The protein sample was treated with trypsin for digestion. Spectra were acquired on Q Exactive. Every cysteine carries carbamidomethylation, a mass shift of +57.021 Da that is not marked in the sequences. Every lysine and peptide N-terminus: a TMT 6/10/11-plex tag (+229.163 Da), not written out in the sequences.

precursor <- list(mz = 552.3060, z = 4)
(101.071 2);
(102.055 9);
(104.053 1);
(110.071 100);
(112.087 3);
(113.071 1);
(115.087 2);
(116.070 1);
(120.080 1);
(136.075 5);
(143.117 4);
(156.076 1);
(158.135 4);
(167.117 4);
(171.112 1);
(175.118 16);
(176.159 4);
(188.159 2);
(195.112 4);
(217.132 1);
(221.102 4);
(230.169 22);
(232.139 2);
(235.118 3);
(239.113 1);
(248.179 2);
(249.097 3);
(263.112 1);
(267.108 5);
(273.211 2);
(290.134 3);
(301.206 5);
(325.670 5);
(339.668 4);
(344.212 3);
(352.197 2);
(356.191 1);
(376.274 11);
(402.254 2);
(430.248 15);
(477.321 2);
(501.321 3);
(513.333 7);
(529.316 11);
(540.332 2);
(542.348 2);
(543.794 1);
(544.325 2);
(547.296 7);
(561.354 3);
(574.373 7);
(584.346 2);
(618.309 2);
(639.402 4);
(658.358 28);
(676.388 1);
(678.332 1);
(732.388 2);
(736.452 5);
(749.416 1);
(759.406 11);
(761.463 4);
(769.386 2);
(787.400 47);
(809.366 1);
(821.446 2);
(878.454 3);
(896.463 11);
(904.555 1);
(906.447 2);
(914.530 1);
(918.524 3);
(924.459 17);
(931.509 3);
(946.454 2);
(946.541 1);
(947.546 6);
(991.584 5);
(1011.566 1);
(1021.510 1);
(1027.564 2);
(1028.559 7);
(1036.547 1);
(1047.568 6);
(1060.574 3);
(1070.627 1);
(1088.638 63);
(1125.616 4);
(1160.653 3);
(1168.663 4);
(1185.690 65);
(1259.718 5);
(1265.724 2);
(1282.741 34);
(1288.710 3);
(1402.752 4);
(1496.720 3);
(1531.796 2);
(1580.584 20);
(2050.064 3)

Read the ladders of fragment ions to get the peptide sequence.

Precursor m/z = 552.3060, charge = 4+, neutral mass = 2205.195 Da.

y series, C-terminal residue first, counted from water plus a proton (19.018):
y1 175.118: +156.100 = R
y 547.296: +372.178 = tentatively W + W
y 904.555: +357.259 = K(+229.16)
y 991.584: +87.029 = S
y 1088.638: +97.054 = P
y 1185.690: +97.052 = P
y 1282.741: +97.051 = P
Whole peptide (MH+) minus the last y ion: 923.46 = an unread stretch

b series, read from the N-terminus, beginning at a proton (1.007):
b1 301.206: +300.199 = A with the terminal +229.16
b2 430.248: +129.042 = E
b3 529.316: +99.068 = V
b4 658.358: +129.042 = E
b5 787.400: +129.042 = E
b6 924.459: +137.059 = H
b7 1021.510: +97.051 = P

These steps get as far as AEVEEHPPPSK[372.178]R, leaving the gaps open.

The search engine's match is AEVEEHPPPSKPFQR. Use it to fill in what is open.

- PFQ: calculated 372.180, observed 372.178
Total: 2205.195 Da calculated, 2205.195 Da from the precursor.

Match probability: 0.99
Assigned peaks: imm(H) = 110.071, y8+ = 1185.690, y7+ = 1088.638, b5+ = 787.400, y9+ = 1282.741, b4+ = 658.358, whole tag = 230.169, b6+ = 924.459, y1+ = 175.118, b2+ = 430.248, a6+ = 896.463, b3+ = 529.316, a5+ = 759.406, imm(E) = 102.055, y4+ = 547.296, internal EH = 267.108, internal PPPSK = 736.452, b1+ = 301.206, y6+ = 991.584, internal PP = 195.112, internal PP-CO = 167.117, y8-NH3+ = 1168.663, internal PPSK = 639.402, internal HP = 235.118, imm(R-NH3) = 112.087, internal EH-H2O = 249.097, a3+ = 501.321, a2+ = 402.254, internal PSK = 542.348, b6-H2O+ = 906.447, imm(Q) = 101.071, a1+ = 273.211, b11-H2O++ = 821.446, b5-H2O+ = 769.386, y9-NH3+ = 1265.724, y8-H2O++ = 584.346, imm(F) = 120.080, y7-H2O+ = 1070.627, b7+ = 1021.510, y5+ = 904.555, internal EH-CO = 239.113, internal PSKPFQ = 914.530